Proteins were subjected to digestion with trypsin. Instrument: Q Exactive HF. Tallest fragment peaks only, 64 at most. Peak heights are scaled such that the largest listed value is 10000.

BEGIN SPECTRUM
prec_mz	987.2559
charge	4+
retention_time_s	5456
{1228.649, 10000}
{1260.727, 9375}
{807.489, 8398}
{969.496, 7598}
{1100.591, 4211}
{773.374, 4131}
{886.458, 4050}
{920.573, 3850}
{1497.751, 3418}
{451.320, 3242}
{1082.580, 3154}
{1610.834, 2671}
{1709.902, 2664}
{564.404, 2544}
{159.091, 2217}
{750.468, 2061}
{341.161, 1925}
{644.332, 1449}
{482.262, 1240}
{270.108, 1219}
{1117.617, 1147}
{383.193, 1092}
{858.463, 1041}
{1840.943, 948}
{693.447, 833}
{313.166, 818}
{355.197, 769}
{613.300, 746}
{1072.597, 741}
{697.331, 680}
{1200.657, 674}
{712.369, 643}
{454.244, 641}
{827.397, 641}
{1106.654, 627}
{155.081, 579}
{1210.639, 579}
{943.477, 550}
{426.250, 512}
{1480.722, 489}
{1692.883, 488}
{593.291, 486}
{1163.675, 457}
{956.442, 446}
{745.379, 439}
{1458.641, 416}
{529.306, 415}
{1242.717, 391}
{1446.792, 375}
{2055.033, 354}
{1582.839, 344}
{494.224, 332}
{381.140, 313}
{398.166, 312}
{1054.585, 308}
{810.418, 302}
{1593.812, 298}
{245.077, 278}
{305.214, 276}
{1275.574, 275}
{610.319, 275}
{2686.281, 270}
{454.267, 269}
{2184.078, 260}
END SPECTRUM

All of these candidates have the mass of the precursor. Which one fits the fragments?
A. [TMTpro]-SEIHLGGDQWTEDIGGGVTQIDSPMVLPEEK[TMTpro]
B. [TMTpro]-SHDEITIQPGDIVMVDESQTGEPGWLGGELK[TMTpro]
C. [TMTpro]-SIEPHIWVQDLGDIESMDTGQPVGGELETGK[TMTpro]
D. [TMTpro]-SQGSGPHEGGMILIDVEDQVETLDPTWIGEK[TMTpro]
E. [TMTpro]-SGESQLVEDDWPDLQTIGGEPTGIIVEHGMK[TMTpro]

[TMTpro]-SHDEITIQPGDIVMVDESQTGEPGWLGGELK[TMTpro] (B). Totals of matched b and y ions: 2 for A, 23 for B, 1 for C, 2 for D and 2 for E.

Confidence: secure
Interpreted peaks:
| m/z | ion |
|---|---|
| 155.08 | internal PG |
| 159.09 | W immonium |
| 245.08 | internal DE |
| 270.11 | internal PGD |
| 305.21 | whole tag |
| 341.16 | internal PGW |
| 383.19 | internal PGDI |
| 398.17 | internal QPGD |
| 451.32 | y1 |
| 454.24 | internal PGWL |
| 482.26 | internal PGDIV |
| 529.31 | b2 |
| 564.40 | y2 |
| 613.30 | internal PGDIVM |
| 644.33 | b3 |
| 693.45 | y3 |
| 745.38 | a4 |
| 750.47 | y4 |
| 773.37 | b4 |
| 807.49 | y5 |
| 858.46 | a5 |
| 886.46 | b5 |
| 920.57 | y6 |
| 969.50 | b6-H2O |
| 1072.60 | a7 |
| 1082.58 | b7-H2O |
| 1100.59 | b7 |
| 1106.65 | y7 |
| 1163.68 | y8 |
| 1200.66 | a8 |
| 1210.64 | b8-H2O |
| 1228.65 | b8 |
| 1242.72 | y9-H2O |
| 1260.73 | y9 |
| 1446.79 | y11 |
| 1480.72 | b11-NH3 |
| 1497.75 | b11 |
| 1582.84 | a12 |
| 1593.81 | b12-NH3 |
| 1610.83 | b12 |
| 1692.88 | b13-NH3 |
| 1709.90 | b13 |
| 1840.94 | b14 |
| 2055.03 | b16 |
| 2184.08 | b17 |
| 2686.28 | b22 |